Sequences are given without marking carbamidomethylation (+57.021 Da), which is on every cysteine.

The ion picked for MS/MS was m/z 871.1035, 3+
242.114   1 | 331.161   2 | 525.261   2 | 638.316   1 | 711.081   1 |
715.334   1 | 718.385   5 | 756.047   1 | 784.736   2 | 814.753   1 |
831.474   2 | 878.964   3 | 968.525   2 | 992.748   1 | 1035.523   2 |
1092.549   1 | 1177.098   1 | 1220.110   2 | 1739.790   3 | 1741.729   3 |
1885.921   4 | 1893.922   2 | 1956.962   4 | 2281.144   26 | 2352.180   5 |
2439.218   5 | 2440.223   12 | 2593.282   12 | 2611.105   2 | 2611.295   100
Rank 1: TASAPNLAETEKETAEHLNLAGTSR
Assignment confidence: fairly high
Modifications: none
Elemental formula: C108H179N33O42
Calculated monoisotopic mass: 2610.2885 Da
Error: +0.1 ppm
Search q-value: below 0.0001
Observed mass: 2610.289 Da
What each peak is: b3-18 242.114, b4 331.161, b7-17 638.316, y7 718.385, y22^3+ 784.736, y8 831.474, y9 968.525, y19^2+ 1035.523, y20^2+ 1092.549, y23^2+ 1220.110, y17 1885.921, b18 1893.922, y18 1956.962, y21 2281.144, y22 2352.180, y23 2439.218, y23 M+1 2440.223, p 2611.295

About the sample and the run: The sample originates from Mus musculus. Recorded for this sample: material: bone marrow myeloma cells; treatment: immunoprecipitation with anti-YBX1 antibody; extract: YBX1 immunoprecipitate, in-gel trypsin digest. The peptides result from digestion with trypsin. Note that the data were acquired on Q Exactive HF with CID fragmentation.